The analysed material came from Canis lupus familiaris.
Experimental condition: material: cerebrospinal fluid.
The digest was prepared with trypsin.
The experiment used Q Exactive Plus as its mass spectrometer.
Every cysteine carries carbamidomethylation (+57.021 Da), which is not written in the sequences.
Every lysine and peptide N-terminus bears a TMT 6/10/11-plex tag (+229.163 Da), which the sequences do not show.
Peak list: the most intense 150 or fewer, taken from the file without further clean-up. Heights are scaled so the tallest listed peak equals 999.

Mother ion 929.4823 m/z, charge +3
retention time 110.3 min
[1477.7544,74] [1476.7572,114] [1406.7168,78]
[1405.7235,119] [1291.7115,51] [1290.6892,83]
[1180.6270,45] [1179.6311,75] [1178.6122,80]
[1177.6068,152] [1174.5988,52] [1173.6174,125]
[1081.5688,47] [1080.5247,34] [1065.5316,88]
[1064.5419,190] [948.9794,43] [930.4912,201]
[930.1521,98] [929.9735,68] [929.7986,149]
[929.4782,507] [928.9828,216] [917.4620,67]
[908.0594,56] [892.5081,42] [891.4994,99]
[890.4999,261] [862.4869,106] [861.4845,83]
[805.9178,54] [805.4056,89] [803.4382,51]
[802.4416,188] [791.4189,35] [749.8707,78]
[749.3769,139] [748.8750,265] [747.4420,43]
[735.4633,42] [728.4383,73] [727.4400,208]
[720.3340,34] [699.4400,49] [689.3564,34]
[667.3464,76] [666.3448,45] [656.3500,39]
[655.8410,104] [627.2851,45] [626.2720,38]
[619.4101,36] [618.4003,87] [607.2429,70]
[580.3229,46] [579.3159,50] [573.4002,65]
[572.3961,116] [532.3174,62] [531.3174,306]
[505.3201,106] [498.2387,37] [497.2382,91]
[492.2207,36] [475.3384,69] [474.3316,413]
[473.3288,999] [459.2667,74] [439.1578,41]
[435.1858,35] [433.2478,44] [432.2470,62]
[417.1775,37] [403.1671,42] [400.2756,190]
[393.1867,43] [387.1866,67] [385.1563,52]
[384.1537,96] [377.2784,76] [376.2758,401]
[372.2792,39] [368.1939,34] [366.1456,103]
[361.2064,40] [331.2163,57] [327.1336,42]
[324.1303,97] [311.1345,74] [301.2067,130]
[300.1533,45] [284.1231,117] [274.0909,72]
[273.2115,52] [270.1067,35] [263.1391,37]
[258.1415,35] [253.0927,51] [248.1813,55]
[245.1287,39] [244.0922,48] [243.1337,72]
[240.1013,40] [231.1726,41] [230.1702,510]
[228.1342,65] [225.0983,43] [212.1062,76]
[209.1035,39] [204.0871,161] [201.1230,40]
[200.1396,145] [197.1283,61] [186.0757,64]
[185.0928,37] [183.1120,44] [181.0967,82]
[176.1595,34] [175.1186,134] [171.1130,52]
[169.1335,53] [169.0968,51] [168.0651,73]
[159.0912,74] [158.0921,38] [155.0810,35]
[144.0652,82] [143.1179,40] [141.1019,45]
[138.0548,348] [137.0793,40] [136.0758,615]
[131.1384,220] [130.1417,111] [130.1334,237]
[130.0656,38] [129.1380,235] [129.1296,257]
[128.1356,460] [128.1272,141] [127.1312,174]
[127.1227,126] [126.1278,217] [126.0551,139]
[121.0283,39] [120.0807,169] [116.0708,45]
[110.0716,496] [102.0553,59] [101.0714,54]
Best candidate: AVMPVYPAN(deam)HADIIFDITEGNLR
Confidence: 95%
Chemical formula: C123[13C]4H197N30[15N]O37S
Calculated mass: 2785.4312 Da
Error: -2.2 ppm
Backbone bonds with an ion: 16 of 22
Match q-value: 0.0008
From protein: Fibulin-1 (FBLN1, A0A8P0P8W2)
Protein's organism: Canis lupus
Annotated peaks: immonium Y = 136.0758, tag ion = 230.1702, precursor³⁺ = 929.4782, immonium H = 110.0716, reporter ion = 128.1356, b3 = 531.3174, b12²⁺ = 748.8750, b6 = 890.4999, reporter ion = 129.1296, reporter ion = 130.1334, reporter ion = 129.1380, reporter ion = 131.1384, reporter ion = 126.1278, b5 = 727.4400, b2 = 400.2756, y9 = 1064.5419, y7 = 802.4416, reporter ion = 127.1312, immonium F = 120.0807, y10 = 1177.6068, reporter ion = 128.1272, b12²⁺+i = 749.3769, y1 = 175.1186, b1 = 301.2067, reporter ion = 127.1227, b9 = 1173.6174, y12 = 1405.7235, int PAN(deam) = 284.1231, y13 = 1476.7572, reporter ion = 130.1417, b10²⁺ = 655.8410, b6+i = 891.4994, int AN(deam)H = 324.1303, b13²⁺ = 805.4056, y11 = 1290.6892, y10+i = 1178.6122, y12+i = 1406.7168, y13+i = 1477.7544, y4 = 459.2667, b5+i = 728.4383, int PAN(deam)HAD = 607.2429, y8 = 917.4620, b3+i = 532.3174, immonium E = 102.0553, a1 = 273.2115, y7+i = 803.4382, a5 = 699.4400, int ADI = 300.1533, y17²⁺ = 948.9794, b6+2i = 892.5081, int N(deam)HAD = 439.1578, tag ion+i = 231.1726, immonium Y+i = 137.0793, a2 = 372.2792, y1-NH3 = 158.0921, int PAN(deam)HA = 492.2207, y6 = 689.3564